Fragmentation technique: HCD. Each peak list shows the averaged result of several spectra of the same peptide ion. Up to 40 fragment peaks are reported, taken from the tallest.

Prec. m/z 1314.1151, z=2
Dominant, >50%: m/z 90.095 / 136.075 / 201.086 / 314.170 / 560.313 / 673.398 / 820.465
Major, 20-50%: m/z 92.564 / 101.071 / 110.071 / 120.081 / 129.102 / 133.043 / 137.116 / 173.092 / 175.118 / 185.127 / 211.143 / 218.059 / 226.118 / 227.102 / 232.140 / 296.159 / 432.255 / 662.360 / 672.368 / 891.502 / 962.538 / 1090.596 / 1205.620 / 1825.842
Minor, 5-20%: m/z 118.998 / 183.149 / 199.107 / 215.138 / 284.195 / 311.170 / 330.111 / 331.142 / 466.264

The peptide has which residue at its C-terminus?
It is arginine (R).

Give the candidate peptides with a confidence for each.
EALLGC(cam)ASPECYQDQAAFLGASIGR (near certain)

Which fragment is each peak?
201.086 [b2], 560.313 [y6], 136.075 [Y immonium], 314.170 [b3], 673.398 [y7], 820.465 [y8], 1090.596 [y11], 120.081 [F immonium], 175.118 [y1], 891.502 [y9], 432.255 [y4], 232.140 [y2], 227.102 [internal PE], 185.127 [internal AL], 1825.842 [y17], 962.538 [y10], 173.092 [a2], 101.071 [Q immonium], 1205.620 [y12], 296.159 [b3-H2O], 218.059 [internal GC(cam)], 133.043 [C(cam) immonium], 284.195 [internal LLG], 330.111 [internal PEC], 331.142 [internal LGC(cam)], 466.264 [b5-H2O], 199.107 [internal PE-CO]

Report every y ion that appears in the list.
y1, y2, y4, y6, y7, y8, y9, y10, y11, y12 and y17.

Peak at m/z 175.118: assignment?
The peak at m/z 175.118 belongs to y1, i.e. the last residue (R), charge 1+.